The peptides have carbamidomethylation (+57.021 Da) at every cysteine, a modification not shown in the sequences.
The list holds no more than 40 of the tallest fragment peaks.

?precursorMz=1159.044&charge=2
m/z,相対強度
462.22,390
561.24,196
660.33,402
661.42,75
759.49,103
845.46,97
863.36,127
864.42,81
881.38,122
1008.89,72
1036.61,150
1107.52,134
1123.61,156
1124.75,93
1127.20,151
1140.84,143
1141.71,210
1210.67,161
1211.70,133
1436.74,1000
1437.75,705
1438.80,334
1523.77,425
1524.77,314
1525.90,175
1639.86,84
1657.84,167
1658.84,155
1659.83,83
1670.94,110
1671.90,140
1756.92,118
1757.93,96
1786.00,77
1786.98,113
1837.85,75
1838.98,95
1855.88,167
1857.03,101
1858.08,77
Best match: TSLTEDFSPESSYNVVVSAER (0.99)
Modified residues: none
Elemental formula: C99H153N25O39
Matched intensity: 81%
Cleavages seen: 12 of 20
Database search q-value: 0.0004
Identified fragments:
- 462.22: y4+
- 561.24: y5+
- 660.33: y6+
- 661.42: y6+ 13C
- 759.49: y7+
- 863.36: b8-H2O+
- 864.42: b8-H2O+ 13C
- 881.38: b8+
- 1008.89: y18++
- 1036.61: y9+
- 1107.52: b10+
- 1123.61: y10+
- 1124.75: y10+ 13C
- 1210.67: y11+
- 1211.70: y11+ 13C
- 1436.74: y13+
- 1437.75: y13+ 13C
- 1523.77: y14+
- 1524.77: y14+ 13C
- 1639.86: b15-H2O+
- 1657.84: b15+
- 1658.84: b15+ 13C
- 1670.94: y15+
- 1671.90: y15+ 13C
- 1756.92: b16+
- 1757.93: b16+ 13C
- 1786.00: y16+
- 1837.85: b17-H2O+
- 1855.88: b17+
- 1857.03: b17+ 13C

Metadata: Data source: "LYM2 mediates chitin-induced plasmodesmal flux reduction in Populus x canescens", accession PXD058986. Species sampled: Populus tremula x Populus alba. The study asks whether poplar LYM2 paralogs and PcLYM2-2 splice variants are made as proteins and bind chitin. Leaf protein extracts of soil-grown grey poplar were enriched on chitin magnetic beads, and the pull-downs were separated by SDS-PAGE, digested in-gel and analysed by LC-MS/MS; there is no control group. Sample details: strain: INRA 717-1B4; material: leaf; extract: chitin bead affinity pull-down, SDS-PAGE gel slice in-gel tryptic digest. Proteins were cut into peptides with trypsin. Acquired on LTQ Orbitrap Velos. MS2 resolution: low (0.5 m/z tolerance).